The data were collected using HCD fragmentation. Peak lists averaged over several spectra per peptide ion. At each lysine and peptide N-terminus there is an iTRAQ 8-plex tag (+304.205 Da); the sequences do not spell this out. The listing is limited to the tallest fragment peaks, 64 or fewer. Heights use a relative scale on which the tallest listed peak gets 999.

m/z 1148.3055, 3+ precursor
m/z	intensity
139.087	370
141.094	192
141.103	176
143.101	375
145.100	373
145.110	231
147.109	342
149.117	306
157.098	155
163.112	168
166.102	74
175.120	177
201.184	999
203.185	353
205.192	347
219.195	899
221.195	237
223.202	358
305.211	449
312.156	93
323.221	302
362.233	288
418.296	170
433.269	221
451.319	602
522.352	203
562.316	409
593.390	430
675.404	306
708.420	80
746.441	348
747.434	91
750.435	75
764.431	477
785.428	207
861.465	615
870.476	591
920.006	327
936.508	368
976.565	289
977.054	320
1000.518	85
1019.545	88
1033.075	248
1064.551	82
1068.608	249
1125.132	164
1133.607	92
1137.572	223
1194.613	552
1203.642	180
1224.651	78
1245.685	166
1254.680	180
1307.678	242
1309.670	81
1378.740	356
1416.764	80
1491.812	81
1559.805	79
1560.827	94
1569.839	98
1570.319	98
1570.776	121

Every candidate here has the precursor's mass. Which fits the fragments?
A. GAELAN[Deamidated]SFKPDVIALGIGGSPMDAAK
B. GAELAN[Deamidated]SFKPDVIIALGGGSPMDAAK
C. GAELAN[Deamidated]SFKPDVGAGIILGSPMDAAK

The answer is B, GAELAN[Deamidated]SFKPDVIIALGGGSPMDAAK.

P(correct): 0.99
Annotation:
- b6, 861.465
- y1, 451.319
- b11^2, 870.476
- y10, 1194.613
- b9^2, 764.431
- tag ion, 305.211
- y3, 593.390
- b3, 562.316
- y6, 936.508
- y12, 1378.740
- b5, 746.441
- b12^2, 920.006
- b13^2 isotope, 977.054
- b4, 675.404
- b13^2, 976.565
- b1, 362.233
- b15^2, 1068.608
- b14^2, 1033.075
- y11, 1307.678
- y9, 1137.572
- b2, 433.269
- y2, 522.352
- b20-NH3^2, 1245.685
- b16^2, 1125.132
- internal PDV, 312.156
- b5 isotope, 747.434
- y13, 1491.812
- y4, 708.420
- b23-H2O^2, 1416.764